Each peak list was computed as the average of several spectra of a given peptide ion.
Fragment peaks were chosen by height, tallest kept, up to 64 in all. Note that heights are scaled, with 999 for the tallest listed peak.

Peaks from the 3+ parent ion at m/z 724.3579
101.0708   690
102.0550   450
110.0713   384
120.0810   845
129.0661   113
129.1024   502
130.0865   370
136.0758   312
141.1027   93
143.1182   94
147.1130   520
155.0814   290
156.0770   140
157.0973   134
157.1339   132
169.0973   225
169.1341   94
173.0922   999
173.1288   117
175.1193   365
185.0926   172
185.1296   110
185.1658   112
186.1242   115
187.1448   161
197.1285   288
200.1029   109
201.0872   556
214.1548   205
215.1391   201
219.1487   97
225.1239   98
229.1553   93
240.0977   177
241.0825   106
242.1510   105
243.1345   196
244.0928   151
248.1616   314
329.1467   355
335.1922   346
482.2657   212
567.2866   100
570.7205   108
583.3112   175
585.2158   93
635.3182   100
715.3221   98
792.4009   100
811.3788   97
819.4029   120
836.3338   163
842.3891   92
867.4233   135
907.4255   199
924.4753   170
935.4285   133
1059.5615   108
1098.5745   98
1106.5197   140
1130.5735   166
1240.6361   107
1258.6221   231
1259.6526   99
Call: AEQLEENVQALNNLTFSTK with a sodium ion in place of a proton (+21.982 Da); the site is not settled
Posterior probability: 99%
From protein: L-glyceraldehyde 3-phosphate reductase (gpr, Q46851)
Protein positions: 305-323
Organism: Escherichia coli
Fragment ions:
a2+ 173.0922
imm. F 120.0810
imm. Q 101.0708
b2+ 201.0872
y1+ 147.1130
y1-H2O+ 129.1024
imm. E 102.0550
y1-NH3+ 130.0865
b3+ 329.1467
y3+ 335.1922
y2+ 248.1616
y4+ 482.2657
y5+ 583.3112
y8+ 924.4753
b7+ 836.3338

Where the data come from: The sample was obtained from Escherichia coli. The fragments were produced by HCD.